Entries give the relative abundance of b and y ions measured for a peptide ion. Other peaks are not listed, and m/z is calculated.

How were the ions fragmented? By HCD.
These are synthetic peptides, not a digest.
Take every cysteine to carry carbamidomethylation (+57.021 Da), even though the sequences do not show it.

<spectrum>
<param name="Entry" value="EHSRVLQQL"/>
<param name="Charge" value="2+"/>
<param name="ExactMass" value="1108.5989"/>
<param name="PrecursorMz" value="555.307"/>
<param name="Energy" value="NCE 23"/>
<productMz>489.759 850.453 260.160 843.505 267.109 722.394 425.730 388.219 490.785 609.310 501.303 510.242 756.473 978.512 132.102 600.372 361.701</productMz>
<y>100.0 46.0 36.0 34.0 27.0 25.0 22.0 15.0 13.0 8.0 5.0 4.0 4.0 4.0 3.0 3.0 2.0</y>
<annotation>"b8++" "b7+" "y2+" "y7+" "b2+" "b6+" "b7++" "y3+" "y8++" "b5+" "y4+" "b4+" "y6+" "b8+" "y1+" "y5+" "b6++"</annotation>
</spectrum>

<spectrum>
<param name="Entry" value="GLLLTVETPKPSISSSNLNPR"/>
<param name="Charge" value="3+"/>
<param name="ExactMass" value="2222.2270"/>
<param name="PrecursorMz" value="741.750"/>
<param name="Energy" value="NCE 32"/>
<productMz>1171.607 913.984 284.197 970.526 698.881 874.438 863.460 171.113 749.405 1396.754 813.926 272.172 586.307 787.406 650.354 700.374 1027.068 386.215 613.342 1074.554 397.281 498.329 499.299 987.522 1299.702 1497.802 175.119 827.487 394.206 437.723 1349.804</productMz>
<y>100.0 89.0 73.0 47.0 42.0 35.0 34.0 28.0 25.0 25.0 22.0 19.0 17.0 16.0 13.0 13.0 11.0 9.0 9.0 8.0 7.0 7.0 7.0 7.0 5.0 3.0 2.0 2.0 1.0 1.0 1.0</y>
<annotation>"y11+" "y17++" "b3+" "y18++" "y13++" "y8+" "y16++" "b2+" "y14++" "y13+" "y15++" "y2+" "y11++" "y7+" "y12++" "y6+" "y19++" "y3+" "y5+" "y10+" "b4+" "b5+" "y4+" "y9+" "y12+" "y14+" "y1+" "b8+" "y7++" "y8++" "b13+"</annotation>
</spectrum>

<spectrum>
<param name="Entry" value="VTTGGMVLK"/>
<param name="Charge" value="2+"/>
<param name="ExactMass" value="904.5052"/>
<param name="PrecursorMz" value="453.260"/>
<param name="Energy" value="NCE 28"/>
<productMz>705.396 806.444 201.123 604.349 147.113 260.197 547.327 353.202 359.265 403.726 490.306 547.254</productMz>
<y>100.0 38.0 31.0 31.0 9.0 9.0 6.0 5.0 5.0 3.0 2.0 2.0</y>
<annotation>"y7+" "y8+" "b2+" "y6+" "y1+" "y2+" "y5+" "y7++" "y3+" "y8++" "y4+" "b6+"</annotation>
</spectrum>

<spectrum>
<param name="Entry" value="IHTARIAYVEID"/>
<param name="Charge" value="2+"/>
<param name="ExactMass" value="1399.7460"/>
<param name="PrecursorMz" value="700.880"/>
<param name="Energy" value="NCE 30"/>
<productMz>577.819 1154.632 251.150 1150.610 1025.589 463.764 513.298 247.129 926.521 763.457 134.045 352.198 634.362 644.338 1049.563 382.232 376.171 475.240 579.336 638.303</productMz>
<y>100.0 70.0 68.0 38.0 34.0 33.0 33.0 31.0 23.0 13.0 12.0 10.0 9.0 6.0 6.0 5.0 4.0 4.0 4.0 3.0</y>
<annotation>"b10++" "b10+" "b2+" "y10+" "b9+" "b8++" "b9++" "y2+" "b8+" "b7+" "y1+" "b3+" "b11++" "y11++" "y9+" "b7++" "y3+" "y4+" "b5+" "y5+"</annotation>
</spectrum>

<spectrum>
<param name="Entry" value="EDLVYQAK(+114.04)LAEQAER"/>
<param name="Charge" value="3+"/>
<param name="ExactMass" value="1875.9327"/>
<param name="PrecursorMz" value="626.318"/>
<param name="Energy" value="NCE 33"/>
<productMz>703.337 816.421 632.300 245.077 1129.596 503.257 358.161 1058.559 710.863 375.199 175.119 565.302 529.783 457.229 1257.655 304.162 629.331 760.397 874.452 816.939</productMz>
<y>100.0 91.0 58.0 50.0 46.0 35.0 33.0 25.0 22.0 21.0 16.0 13.0 11.0 8.0 8.0 7.0 6.0 6.0 3.0 2.0</y>
<annotation>"y6+" "y7+" "y5+" "b2+" "y9+" "y4+" "b3+" "y8+" "y11++" "y3+" "y1+" "y9++" "y8++" "b4+" "y10+" "y2+" "y10++" "y12++" "y14++" "y13++"</annotation>
</spectrum>

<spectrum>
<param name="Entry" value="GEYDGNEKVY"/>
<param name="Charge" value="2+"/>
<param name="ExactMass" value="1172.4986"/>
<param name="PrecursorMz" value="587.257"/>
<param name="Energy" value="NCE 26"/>
<productMz>182.081 494.225 824.378 187.071 709.352 987.442 992.432 281.150 409.245 893.364 350.135 538.287 765.269 465.162 652.330 496.720 636.226 447.185 522.183 558.746 412.693</productMz>
<y>100.0 89.0 78.0 76.0 66.0 63.0 57.0 32.0 24.0 23.0 18.0 16.0 12.0 11.0 10.0 6.0 4.0 3.0 3.0 2.0 1.0</y>
<annotation>"y1+" "y8++" "y7+" "b2+" "y6+" "y8+" "b9+" "y2+" "y3+" "b8+" "b3+" "y4+" "b7+" "b4+" "y5+" "b9++" "b6+" "b8++" "b5+" "y9++" "y7++"</annotation>
</spectrum>

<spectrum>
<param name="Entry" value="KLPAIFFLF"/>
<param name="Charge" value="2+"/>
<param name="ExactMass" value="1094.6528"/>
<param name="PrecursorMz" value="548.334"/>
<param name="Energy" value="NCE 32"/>
<productMz>166.086 817.497 670.429 279.170 523.360 930.581 242.186 335.718 410.276 426.239 854.481 573.307</productMz>
<y>100.0 64.0 62.0 45.0 30.0 16.0 7.0 5.0 5.0 2.0 2.0 1.0</y>
<annotation>"y1+" "b7+" "b6+" "y2+" "b5+" "b8+" "b2+" "b6++" "b4+" "y3+" "y7+" "y4+"</annotation>
</spectrum>

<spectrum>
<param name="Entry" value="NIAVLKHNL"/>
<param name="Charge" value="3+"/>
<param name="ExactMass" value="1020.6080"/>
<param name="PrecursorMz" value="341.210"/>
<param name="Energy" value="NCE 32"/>
<productMz>383.204 624.383 511.299 132.102 312.695 397.748 362.229 246.145 723.451 228.134</productMz>
<y>100.0 76.0 75.0 63.0 60.0 44.0 37.0 25.0 12.0 10.0</y>
<annotation>"y3+" "y5+" "y4+" "y1+" "y5++" "y7++" "y6++" "y2+" "y6+" "b2+"</annotation>
</spectrum>

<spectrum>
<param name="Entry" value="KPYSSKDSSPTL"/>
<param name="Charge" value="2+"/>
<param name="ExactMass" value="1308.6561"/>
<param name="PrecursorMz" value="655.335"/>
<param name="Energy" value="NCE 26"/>
<productMz>330.202 589.788 980.468 1181.568 591.288 1084.516 226.155 921.452</productMz>
<y>100.0 100.0 100.0 100.0 75.0 50.0 25.0 25.0</y>
<annotation>"y3+" "b11++" "b9+" "y11+" "y11++" "y10+" "b2+" "y9+"</annotation>
</spectrum>

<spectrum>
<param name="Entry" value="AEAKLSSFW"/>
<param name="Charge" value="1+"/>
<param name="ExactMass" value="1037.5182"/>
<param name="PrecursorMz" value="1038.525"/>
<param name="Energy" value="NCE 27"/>
<productMz>513.303 834.436 600.335 838.446 400.219 687.367 767.409 272.124 201.087 639.314 352.166 205.097 526.230</productMz>
<y>100.0 79.0 59.0 38.0 33.0 33.0 27.0 16.0 11.0 5.0 4.0 2.0 2.0</y>
<annotation>"b5+" "b8+" "b6+" "y7+" "b4+" "b7+" "y6+" "b3+" "b2+" "y5+" "y2+" "y1+" "y4+"</annotation>
</spectrum>

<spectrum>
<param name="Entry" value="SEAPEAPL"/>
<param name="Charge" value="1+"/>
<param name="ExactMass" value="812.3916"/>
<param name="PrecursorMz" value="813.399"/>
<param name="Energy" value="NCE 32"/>
<productMz>229.155 526.287 585.251 300.192 514.214 288.119 217.082 385.172 597.324</productMz>
<y>100.0 48.0 43.0 39.0 26.0 25.0 17.0 15.0 9.0</y>
<annotation>"y2+" "y5+" "b6+" "y3+" "b5+" "b3+" "b2+" "b4+" "y6+"</annotation>
</spectrum>